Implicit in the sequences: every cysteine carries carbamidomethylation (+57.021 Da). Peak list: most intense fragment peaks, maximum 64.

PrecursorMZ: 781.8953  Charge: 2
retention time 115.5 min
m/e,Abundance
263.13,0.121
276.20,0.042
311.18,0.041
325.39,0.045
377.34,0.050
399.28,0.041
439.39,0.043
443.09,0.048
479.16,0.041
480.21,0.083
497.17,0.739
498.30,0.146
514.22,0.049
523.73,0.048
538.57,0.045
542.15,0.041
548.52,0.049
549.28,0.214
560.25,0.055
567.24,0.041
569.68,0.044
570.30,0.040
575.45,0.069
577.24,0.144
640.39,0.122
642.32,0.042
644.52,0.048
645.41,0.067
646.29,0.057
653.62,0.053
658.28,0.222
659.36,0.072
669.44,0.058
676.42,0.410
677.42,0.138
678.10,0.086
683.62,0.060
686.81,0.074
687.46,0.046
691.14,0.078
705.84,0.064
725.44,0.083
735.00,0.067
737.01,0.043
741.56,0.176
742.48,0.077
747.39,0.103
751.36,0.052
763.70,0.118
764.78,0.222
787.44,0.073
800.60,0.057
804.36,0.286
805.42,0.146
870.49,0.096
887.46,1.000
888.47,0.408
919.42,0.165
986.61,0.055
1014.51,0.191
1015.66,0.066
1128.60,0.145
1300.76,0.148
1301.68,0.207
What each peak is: y2 +PF = 263.13; y8 = 887.46; b5 = 577.24; b6 +V = 676.42; b7 +Q = 804.36; b9 +PI = 1014.51; b10 +N = 1128.60; b12 +GD = 1300.76; y6-NH3 = 645.41; y8-NH3 = 870.49; b5-NH3 = 560.25; b6-H2O = 658.28; b7-NH3 = 787.44; y5 or a5 = 549.28; b6 M+1 = 677.42; b7 M+1 = 805.42; y8 M+1 = 888.47; b9 M+1 = 1015.66
Candidate sequences:
1) TTFQVVQPINGDPF: 90%
Mass error: -1.0 ppm
Bond coverage: 6 of 13
Protein's organism: Arabidopsis thaliana
Observed mass: 1561.776 Da
Order not fixed by the main ion series: T1-V5, P8-I9, G11-D12, P13-F14

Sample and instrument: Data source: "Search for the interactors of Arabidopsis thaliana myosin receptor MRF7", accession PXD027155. Organism of origin: Arabidopsis thaliana. Recorded for this sample: strain: Col-0; material: whole seedlings; genotype: overexpression of GFP-MRF7; treatment: GFP-Trap pull-down; time: 2 weeks; medium: half-strength MS agar; extract: GFP-Trap co-immunoprecipitate, in-gel trypsin digest. The digestion used trypsin. Spectra from LTQ Orbitrap Velos, fragmentation method CID. Expect fragment mass errors of up to 0.5 m/z.